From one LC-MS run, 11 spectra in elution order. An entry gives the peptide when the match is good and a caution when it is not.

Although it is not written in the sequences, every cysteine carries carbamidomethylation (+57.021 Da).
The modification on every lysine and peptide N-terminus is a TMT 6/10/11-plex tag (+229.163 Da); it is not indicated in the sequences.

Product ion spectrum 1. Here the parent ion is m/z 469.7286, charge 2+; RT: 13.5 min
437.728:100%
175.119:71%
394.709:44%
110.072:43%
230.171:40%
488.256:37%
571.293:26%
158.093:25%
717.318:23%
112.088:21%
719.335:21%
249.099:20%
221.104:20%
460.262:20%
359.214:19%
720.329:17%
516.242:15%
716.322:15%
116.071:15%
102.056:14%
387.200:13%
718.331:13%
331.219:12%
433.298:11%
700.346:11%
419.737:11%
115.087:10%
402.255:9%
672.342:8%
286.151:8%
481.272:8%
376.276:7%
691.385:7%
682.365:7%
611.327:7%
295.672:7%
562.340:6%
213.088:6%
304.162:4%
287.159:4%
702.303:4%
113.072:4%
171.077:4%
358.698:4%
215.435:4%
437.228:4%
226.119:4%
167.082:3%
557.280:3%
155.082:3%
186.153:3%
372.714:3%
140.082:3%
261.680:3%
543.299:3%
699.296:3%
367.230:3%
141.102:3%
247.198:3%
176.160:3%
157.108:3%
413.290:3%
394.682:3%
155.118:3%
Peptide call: unidentified
Precursor neutral mass: 937.443 Da

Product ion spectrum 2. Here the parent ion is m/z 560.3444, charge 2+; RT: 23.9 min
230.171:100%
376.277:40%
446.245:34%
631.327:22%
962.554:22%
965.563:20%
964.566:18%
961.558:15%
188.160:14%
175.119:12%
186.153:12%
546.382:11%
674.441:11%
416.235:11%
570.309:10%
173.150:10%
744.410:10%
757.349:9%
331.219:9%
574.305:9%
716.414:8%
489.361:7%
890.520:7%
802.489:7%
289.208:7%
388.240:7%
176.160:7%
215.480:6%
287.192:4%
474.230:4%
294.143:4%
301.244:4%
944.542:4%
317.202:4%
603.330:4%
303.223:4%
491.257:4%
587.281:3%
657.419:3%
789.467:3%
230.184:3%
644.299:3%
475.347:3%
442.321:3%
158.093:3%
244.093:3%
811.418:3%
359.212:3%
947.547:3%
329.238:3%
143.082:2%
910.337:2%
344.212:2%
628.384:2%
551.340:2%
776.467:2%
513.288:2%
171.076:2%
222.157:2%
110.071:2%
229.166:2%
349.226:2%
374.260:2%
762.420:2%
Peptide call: no reliable match
Precursor neutral mass: 1118.674 Da

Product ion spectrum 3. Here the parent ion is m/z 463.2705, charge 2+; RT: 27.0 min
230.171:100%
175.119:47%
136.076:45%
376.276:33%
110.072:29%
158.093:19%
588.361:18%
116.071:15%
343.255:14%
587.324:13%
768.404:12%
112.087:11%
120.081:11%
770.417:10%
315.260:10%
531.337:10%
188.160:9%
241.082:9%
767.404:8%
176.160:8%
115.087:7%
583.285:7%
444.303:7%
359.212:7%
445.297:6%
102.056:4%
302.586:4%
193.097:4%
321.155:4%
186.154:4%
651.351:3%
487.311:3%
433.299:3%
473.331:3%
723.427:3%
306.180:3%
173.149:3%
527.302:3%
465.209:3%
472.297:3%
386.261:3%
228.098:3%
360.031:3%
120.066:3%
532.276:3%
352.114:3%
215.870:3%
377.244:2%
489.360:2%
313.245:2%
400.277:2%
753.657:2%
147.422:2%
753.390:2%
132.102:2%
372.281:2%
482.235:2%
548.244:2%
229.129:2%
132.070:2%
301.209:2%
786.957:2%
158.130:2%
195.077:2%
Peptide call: none found
Precursor neutral mass: 924.526 Da

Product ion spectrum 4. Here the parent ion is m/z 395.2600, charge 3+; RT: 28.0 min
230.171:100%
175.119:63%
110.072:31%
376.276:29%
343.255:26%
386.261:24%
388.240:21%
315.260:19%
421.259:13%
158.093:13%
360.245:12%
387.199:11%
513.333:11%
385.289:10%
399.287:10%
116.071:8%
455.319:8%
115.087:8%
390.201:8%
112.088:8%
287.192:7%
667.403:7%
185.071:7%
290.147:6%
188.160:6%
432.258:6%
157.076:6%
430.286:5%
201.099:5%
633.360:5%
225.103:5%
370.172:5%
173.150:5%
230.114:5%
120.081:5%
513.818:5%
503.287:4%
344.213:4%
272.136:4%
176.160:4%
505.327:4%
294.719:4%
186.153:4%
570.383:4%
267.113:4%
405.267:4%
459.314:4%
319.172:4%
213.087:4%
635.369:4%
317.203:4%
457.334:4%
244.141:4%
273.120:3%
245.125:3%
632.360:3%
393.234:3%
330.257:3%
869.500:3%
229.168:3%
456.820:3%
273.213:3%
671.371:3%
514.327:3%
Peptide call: no confident match
Precursor neutral mass: 1182.758 Da

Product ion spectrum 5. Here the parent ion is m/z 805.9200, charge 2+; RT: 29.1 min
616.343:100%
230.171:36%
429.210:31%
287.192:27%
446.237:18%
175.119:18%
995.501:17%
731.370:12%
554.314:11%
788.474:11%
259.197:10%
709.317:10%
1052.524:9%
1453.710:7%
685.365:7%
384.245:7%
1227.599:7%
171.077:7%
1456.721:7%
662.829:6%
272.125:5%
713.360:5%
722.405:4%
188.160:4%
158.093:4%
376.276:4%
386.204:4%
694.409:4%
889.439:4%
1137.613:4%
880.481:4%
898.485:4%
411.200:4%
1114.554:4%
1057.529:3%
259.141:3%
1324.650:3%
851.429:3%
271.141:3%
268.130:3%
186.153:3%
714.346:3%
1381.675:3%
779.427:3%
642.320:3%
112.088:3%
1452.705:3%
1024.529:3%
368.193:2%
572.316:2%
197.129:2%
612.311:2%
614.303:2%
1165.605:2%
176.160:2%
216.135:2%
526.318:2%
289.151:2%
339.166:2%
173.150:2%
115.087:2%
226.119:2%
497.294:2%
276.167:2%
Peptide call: not identified
Precursor neutral mass: 1609.825 Da

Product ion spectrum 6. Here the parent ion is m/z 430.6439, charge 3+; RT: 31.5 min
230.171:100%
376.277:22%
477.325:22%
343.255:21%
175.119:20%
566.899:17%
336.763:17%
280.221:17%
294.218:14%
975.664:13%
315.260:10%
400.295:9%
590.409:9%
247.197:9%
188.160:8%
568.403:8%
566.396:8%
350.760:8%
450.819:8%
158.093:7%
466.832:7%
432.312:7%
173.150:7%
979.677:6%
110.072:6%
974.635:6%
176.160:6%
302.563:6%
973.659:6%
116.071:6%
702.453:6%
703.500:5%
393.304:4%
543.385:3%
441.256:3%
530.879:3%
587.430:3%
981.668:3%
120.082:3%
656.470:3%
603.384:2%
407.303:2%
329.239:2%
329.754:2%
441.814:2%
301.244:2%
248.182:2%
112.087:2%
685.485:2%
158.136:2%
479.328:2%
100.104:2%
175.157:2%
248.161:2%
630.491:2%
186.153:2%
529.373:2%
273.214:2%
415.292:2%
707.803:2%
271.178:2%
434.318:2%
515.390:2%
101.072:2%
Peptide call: none found
Precursor neutral mass: 1288.910 Da

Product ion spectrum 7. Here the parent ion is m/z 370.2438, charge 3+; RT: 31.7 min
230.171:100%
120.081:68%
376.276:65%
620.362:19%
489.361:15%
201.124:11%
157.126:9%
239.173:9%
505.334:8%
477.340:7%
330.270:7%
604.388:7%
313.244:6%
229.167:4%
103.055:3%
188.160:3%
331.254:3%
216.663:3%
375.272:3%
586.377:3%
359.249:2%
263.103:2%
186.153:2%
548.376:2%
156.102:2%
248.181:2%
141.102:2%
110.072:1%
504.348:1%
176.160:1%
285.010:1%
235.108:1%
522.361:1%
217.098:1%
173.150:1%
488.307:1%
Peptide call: unassigned
Precursor neutral mass: 1107.710 Da

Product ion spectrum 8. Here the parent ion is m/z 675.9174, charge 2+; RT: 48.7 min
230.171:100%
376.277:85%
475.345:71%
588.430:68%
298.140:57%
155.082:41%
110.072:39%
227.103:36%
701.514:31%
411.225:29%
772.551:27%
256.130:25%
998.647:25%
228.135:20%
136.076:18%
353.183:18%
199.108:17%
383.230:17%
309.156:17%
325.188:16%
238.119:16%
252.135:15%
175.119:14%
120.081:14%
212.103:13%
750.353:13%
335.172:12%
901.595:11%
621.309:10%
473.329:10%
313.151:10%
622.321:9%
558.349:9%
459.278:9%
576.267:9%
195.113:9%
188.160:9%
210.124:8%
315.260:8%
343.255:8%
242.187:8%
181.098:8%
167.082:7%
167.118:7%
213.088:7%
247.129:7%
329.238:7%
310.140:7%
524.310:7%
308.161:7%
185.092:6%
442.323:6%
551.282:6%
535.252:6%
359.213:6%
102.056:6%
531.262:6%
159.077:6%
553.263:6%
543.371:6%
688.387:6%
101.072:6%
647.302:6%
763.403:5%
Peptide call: unassigned
Precursor neutral mass: 1349.820 Da

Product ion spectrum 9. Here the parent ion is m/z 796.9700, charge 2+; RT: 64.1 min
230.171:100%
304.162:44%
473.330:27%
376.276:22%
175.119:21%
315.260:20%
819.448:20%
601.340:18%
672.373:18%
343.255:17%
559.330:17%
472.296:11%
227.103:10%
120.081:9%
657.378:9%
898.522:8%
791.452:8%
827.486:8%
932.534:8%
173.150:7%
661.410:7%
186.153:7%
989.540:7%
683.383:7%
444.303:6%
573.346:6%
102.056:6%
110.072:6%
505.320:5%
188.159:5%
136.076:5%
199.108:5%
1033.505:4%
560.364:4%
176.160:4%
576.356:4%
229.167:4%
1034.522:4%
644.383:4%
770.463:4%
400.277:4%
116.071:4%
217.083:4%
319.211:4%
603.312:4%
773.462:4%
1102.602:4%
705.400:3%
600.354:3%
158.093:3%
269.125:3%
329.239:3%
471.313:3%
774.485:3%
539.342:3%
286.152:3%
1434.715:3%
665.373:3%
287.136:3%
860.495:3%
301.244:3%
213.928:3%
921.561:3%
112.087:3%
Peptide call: IEEAVAVLQVHR (speculative)
Precursor neutral mass: 1591.925 Da
Explained peaks:
ion	m/z
tag ion	230.17
y1	175.12
a1	315.26
b3	601.34
b4	672.37
b1	343.26
b2	472.30
a2	444.30
a3	573.35
immonium E	102.06
immonium H	110.07
a4	644.38
y1-NH3	158.09
y8	921.56
immonium R-NH3	112.09

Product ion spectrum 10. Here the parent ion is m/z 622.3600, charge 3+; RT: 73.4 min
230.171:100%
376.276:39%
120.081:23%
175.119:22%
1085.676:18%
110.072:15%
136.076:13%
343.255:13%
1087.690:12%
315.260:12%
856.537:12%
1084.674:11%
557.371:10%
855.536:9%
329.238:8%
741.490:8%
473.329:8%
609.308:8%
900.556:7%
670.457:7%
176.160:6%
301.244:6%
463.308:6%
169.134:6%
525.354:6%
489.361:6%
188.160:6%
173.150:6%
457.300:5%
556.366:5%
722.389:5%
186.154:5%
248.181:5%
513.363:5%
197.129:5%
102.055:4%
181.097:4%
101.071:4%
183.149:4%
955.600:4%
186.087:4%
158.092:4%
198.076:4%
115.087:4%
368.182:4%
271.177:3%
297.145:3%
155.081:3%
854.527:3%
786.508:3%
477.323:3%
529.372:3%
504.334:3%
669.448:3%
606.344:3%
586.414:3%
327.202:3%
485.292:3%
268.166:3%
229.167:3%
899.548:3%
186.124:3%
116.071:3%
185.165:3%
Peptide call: no confident match
Precursor neutral mass: 1864.058 Da

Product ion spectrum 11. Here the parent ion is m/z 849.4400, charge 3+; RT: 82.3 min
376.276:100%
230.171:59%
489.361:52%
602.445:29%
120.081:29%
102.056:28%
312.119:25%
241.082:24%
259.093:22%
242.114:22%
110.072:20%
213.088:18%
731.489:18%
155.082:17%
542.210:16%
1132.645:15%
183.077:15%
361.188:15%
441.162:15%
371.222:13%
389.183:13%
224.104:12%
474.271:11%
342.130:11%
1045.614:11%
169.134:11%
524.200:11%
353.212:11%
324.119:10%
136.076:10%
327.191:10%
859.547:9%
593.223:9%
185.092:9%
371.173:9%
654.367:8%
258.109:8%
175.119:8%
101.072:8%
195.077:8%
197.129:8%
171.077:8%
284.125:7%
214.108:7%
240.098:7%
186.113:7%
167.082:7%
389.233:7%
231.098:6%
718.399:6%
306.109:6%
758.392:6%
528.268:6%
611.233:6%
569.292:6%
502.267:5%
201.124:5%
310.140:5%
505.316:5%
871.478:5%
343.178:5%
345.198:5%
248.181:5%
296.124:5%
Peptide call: no reliable match
Precursor neutral mass: 2545.298 Da

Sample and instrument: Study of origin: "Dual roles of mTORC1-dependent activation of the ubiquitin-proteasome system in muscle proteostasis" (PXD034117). Species: Mus musculus. Conditions of this sample: material: skeletal muscle. Enzymatic digestion was performed using trypsin. Instrument for these spectra: Q Exactive HF.